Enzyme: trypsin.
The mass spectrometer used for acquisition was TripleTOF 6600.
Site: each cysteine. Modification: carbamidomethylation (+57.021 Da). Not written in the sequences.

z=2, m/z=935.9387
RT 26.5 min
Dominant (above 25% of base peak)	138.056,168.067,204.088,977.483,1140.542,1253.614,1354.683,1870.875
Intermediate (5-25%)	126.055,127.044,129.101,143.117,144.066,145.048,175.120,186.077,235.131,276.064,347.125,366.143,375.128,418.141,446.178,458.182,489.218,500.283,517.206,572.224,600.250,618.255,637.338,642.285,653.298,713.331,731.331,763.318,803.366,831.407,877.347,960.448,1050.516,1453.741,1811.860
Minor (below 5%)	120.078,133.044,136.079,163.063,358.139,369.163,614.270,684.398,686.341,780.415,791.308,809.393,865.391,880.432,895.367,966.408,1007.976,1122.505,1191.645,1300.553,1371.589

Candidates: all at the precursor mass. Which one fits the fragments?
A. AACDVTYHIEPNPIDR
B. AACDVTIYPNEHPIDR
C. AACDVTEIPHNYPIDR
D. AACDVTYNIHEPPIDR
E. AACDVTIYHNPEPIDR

B
Ion matches (b and y): 9 for A, 14 for B, 9 for C, 10 for D and 12 for E.

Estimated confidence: confident, 99%
Ion assignments: 1870.875 = prec | 1140.542 = y9 | 977.483 = y8 | 1354.683 = y11 | 1253.614 = y10 | 418.141 = b4 | 500.283 = y4 | 713.331 = b7-H2O | 618.255 = b6 | 600.250 = b6-H2O | 489.218 = a5 | 637.338 = y5 | 731.331 = b7 | 517.206 = b5 | 276.064 = CD internal | 175.120 = y1 | 1453.741 = y12 | 375.128 = CDV internal | 960.448 = y8-NH3 | 133.044 = imm. C(cam) | 880.432 = y7 | 1371.589 = b12 | 1122.505 = y9-H2O